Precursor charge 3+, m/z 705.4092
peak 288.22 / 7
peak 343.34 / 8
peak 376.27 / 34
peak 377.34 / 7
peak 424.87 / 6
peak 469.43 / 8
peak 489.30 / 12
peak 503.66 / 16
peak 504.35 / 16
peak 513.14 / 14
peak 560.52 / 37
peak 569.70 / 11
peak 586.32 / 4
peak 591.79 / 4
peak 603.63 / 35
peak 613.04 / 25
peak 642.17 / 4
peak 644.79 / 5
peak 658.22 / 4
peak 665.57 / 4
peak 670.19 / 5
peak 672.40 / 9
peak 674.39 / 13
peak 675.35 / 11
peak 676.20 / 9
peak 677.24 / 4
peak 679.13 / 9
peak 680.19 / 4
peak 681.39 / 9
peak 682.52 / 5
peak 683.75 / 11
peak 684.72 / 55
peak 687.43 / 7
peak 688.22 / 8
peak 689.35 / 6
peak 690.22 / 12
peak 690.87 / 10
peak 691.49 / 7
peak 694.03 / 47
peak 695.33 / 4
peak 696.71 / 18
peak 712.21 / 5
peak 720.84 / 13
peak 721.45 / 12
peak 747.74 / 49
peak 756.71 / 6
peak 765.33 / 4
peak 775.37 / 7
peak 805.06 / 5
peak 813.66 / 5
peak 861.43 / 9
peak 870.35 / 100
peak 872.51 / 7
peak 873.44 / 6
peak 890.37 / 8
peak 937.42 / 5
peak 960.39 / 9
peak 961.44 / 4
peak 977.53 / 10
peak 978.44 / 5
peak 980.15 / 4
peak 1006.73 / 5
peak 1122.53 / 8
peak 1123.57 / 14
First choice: [+229.1629]-IPPVTEASLSDTANLK[+229.1629]
Match confidence: almost certain, 99%
Formula: C88[13C]8H162N20[15N]2O30
Calculated monoisotopic mass: 2113.2036 Da
Backbone bonds with an ion: 9 of 15
Protein: Sentrin-specific protease 7 (Senp7, Q8BUH8)
Location: 176-191
Stretches of unproven order: P2-A7, A13-N14
Peak assignments: 343.34 [b1], 376.27 [y1], 377.34 [y1 isotope], 489.30 [y2], 513.14 [b8++], 560.52 [b9-H2O++], 569.70 [b9++], 586.32 [y3-NH3], 603.63 [y3 or b10-H2O++], 613.04 [b10++], 674.39 [y4], 720.84 [b12++], 747.74 [b13-H2O++], 775.37 [y5], 861.43 [b15-H2O++ or b15-NH3++], 870.35 [b15++], 872.51 [y6-H2O], 937.42 [b7], 977.53 [y7], 978.44 [y7 isotope]

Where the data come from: The sample is from Mus musculus. Conditions of this sample: material: liver; strain: Collaborative Cross inbred strains (mixed); mixed: 10 Collaborative Cross mice of both sexes plus pooled reference channel. Protease: trypsin. Spectra were acquired by CID fragmentation; the instrument was Orbitrap Fusion Lumos. Fragment masses are of low resolution, good to about 0.5 m/z.